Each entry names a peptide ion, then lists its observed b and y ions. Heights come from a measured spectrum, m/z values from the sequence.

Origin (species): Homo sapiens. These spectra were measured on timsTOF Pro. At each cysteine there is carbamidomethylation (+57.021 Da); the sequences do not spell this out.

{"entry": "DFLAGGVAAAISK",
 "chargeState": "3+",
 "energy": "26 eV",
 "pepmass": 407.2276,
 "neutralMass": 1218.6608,
 "ms2": [[347.229,683,"y3"],[376.187,999,"b3"],[447.224,610,"b4"],[489.303,873,"y5"],[560.340,536,"y6"],[659.409,358,"y7"]]}

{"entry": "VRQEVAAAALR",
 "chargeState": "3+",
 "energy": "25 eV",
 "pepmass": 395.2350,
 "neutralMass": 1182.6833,
 "ms2": [[288.203,200,"y2"],[359.240,238,"y3"],[384.235,357,"b3"],[430.277,999,"y4"],[501.314,309,"y5"],[513.278,790,"b4"],[572.352,247,"y6"],[612.346,699,"b5"],[671.420,309,"y7"],[683.383,366,"b6"],[754.421,457,"b7"],[825.458,143,"b8"]]}

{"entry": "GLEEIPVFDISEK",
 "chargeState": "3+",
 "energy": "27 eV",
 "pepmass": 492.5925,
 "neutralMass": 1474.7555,
 "ms2": [[363.187,539,"y3"],[429.198,999,"b4"],[467.748,718,"y8^2+"],[591.298,570,"y5"],[639.335,476,"b6"],[738.367,741,"y6"],[934.488,445,"y8"]]}

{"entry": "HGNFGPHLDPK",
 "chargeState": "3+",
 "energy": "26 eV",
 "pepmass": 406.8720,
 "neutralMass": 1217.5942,
 "ms2": [[244.166,999,"y2"],[309.131,628,"b3"],[374.170,464,"b7^2+"],[382.208,535,"y7^2+"],[430.712,491,"b8^2+"],[456.199,311,"b4"],[488.225,644,"b9^2+"],[512.764,169,"y9^2+"],[513.220,306,"b5"],[541.275,513,"y10^2+"],[610.273,475,"b6"],[747.332,366,"b7"]]}

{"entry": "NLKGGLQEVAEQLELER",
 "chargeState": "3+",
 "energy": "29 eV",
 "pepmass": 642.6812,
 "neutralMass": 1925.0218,
 "ms2": [[304.162,584,"y2"],[356.211,999,"b7^2+"],[394.219,699,"y6^2+"],[413.251,569,"b4"],[417.246,430,"y3"],[420.732,584,"b8^2+"],[470.267,730,"b9^2+"],[546.288,338,"y4"],[570.306,776,"b11^2+"],[583.356,423,"b6"],[634.336,161,"b12^2+"],[659.372,722,"y5"],[711.415,423,"b7"],[787.431,707,"y6"],[840.457,822,"b8"],[849.955,599,"y15^2+"],[906.497,446,"y16^2+"],[916.473,615,"y7"],[939.526,169,"b9"],[987.511,653,"y8"],[1010.563,69,"b10"],[1343.680,154,"y11"]]}